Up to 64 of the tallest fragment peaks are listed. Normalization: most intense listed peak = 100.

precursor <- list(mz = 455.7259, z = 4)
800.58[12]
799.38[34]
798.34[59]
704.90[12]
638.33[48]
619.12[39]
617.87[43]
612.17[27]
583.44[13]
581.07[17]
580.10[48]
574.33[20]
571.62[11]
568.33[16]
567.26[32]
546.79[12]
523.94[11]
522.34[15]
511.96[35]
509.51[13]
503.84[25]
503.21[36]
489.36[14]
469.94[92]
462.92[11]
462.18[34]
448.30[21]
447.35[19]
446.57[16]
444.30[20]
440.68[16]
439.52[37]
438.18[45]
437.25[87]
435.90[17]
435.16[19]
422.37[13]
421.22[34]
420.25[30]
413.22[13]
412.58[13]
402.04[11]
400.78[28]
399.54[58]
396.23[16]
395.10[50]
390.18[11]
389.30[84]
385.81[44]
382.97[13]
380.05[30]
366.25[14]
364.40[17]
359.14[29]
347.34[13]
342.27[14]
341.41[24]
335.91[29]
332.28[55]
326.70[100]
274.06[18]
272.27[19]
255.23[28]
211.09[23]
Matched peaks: y3 at 420.25 | y4 at 567.26 | y5 at 638.33 | y6 at 798.34 | y11^3+ at 469.94 | b3 at 413.22 | b7^2+ at 462.18 | b8^2+ at 511.96 | y4 iso1 at 568.33 | y6 iso1 at 799.38
ID: KFHPEHFVC(+57.02)AFC(+57.02)LK
Certainty: almost certain
PTMs: carbamidomethylation on C9 and carbamidomethylation on C12
Formula: C85H122N22O19S2
Calculated mass: 1818.8698 Da
Backbone bonds with an ion: 6 of 13
Organism: Mus musculus

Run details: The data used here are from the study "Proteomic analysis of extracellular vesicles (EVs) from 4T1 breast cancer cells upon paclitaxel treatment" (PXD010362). The biological source of the sample is Mus musculus. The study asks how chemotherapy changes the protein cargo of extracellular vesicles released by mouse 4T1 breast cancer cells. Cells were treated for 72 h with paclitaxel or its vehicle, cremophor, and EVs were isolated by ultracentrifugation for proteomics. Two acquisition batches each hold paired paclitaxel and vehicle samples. EVs isolated from conditioned EV-depleted medium by sequential ultracentrifugation; 17 µg protein digested in solution, StageTip desalted; nano-RP LC (Ultimate 3000) coupled to LTQ Orbitrap Elite, LC-MS/MS. Conditions of this sample: strain: 4T1; material: extracellular vesicles; treatment: vehicle (cremophor); time: 72 h; medium: EV-depleted medium with 5% FBS. MS/MS acquired on LTQ Orbitrap Elite. Fragment masses are of low resolution, good to about 0.5 m/z.